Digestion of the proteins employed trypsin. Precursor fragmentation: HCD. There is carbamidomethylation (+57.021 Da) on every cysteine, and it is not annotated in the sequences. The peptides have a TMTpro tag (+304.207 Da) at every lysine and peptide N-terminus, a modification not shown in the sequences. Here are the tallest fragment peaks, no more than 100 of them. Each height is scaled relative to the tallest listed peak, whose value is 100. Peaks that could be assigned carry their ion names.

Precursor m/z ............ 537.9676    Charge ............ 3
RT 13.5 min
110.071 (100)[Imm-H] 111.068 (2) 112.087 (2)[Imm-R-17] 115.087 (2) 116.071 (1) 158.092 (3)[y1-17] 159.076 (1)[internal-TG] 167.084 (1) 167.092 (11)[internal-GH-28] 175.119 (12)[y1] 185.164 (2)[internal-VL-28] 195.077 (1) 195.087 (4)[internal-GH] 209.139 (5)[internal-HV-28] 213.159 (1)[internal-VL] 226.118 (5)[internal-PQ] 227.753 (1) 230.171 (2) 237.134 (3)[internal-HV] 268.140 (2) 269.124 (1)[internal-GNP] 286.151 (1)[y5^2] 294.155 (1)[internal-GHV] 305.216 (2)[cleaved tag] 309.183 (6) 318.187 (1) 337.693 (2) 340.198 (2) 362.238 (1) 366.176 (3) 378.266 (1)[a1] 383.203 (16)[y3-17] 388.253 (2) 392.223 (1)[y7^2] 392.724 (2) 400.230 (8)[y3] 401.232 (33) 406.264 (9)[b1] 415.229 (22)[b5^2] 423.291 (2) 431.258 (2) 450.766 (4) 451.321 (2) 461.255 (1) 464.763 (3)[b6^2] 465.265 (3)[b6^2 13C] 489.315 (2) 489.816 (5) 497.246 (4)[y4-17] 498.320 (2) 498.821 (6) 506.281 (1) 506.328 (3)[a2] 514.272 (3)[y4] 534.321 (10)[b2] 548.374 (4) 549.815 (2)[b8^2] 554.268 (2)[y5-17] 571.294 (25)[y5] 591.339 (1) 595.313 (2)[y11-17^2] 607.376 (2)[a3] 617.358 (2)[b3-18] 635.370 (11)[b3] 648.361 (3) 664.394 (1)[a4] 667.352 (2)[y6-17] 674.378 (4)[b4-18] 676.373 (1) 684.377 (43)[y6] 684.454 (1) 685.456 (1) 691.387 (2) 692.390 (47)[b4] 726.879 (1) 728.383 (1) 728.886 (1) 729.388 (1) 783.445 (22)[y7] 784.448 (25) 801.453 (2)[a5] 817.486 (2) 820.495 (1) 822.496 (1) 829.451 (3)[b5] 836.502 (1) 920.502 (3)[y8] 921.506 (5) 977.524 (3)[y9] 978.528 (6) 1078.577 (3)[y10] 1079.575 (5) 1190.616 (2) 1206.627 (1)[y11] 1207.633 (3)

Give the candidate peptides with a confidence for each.
TQTGHVLGNPQR
Match confidence: 0.99

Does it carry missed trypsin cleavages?
Zero missed sites.

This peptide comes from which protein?
E3 ubiquitin-protein ligase RNF213 (RNF213, Q63HN8), residues 4553 to 4564.

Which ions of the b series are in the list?
b1, b2, b3, b4, b5, b6 and b8.